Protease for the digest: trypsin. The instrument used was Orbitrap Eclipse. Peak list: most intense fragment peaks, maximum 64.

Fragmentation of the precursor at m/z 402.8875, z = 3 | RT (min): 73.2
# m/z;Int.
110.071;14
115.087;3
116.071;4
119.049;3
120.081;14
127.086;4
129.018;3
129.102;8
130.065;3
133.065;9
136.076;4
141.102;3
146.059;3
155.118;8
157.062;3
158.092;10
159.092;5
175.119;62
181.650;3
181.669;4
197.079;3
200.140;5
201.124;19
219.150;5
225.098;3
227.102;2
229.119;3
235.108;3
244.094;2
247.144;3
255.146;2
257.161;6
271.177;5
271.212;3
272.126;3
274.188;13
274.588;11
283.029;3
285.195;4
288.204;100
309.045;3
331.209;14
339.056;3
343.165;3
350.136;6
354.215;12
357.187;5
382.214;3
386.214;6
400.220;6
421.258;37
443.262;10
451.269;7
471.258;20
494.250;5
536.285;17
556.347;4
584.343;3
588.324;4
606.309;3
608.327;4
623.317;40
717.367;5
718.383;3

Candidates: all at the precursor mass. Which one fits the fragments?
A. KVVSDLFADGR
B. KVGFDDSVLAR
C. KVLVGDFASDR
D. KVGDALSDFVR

KVGDALSDFVR, option D. Tally of matched b and y ions: 1 for A, 2 for B, 1 for C and 9 for D.

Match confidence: 99%
Marked peaks:
120.081 → imm. F
158.092 → y(1)-NH3
175.119 → y(1)
201.124 → internal LS
219.150 → internal FV-CO
244.094 → internal GDA
247.144 → internal FV
257.161 → y(2)-NH3
272.126 → internal VGD
274.188 → y(2)
285.195 → b(3)
343.165 → internal VGDA
350.136 → internal SDF
382.214 → b(4)-H2O
400.220 → b(4)
421.258 → y(3)
443.262 → a(5)
471.258 → b(5)
536.285 → y(4)
556.347 → a(6)
584.343 → b(6)
623.317 → y(5)